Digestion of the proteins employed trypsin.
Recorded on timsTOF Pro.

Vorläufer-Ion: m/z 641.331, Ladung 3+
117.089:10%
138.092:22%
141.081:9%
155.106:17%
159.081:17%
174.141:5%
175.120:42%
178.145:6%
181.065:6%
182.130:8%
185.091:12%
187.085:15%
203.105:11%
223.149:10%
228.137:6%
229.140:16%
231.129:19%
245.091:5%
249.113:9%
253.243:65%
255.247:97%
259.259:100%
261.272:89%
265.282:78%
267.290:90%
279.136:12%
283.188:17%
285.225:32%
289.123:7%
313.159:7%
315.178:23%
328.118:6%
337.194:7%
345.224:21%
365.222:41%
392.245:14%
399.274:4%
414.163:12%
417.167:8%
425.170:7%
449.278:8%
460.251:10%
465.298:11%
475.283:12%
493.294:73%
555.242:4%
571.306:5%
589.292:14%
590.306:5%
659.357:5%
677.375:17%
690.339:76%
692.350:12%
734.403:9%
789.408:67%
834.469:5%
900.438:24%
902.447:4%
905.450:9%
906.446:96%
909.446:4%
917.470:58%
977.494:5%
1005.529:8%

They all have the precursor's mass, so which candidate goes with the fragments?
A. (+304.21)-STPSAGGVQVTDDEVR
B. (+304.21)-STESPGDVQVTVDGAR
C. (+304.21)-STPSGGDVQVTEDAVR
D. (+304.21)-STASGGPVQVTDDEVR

Final answer: C, (+304.21)-STPSGGDVQVTEDAVR. Matched ions (b and y): 4 for A, 3 for B, 13 for C and 3 for D.

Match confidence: 0.99
Assignments:
175.120 y1+ +R
345.224 y3+ +AV
460.251 y4+ +D
589.292 y5+ +E
690.339 y6+ +T
789.408 y7+ +V
917.470 y8+ +Q
392.245 b1+ +(+304.21)-S
493.294 b2+ +T
677.375 b4+ +PS
734.403 b5+ +G
906.446 b7+ +GD
1005.529 b8+ +V
900.438 y8-NH3+
475.283 b2-H2O+
659.357 b4-H2O+
465.298 a2+
414.163 int. PSGGD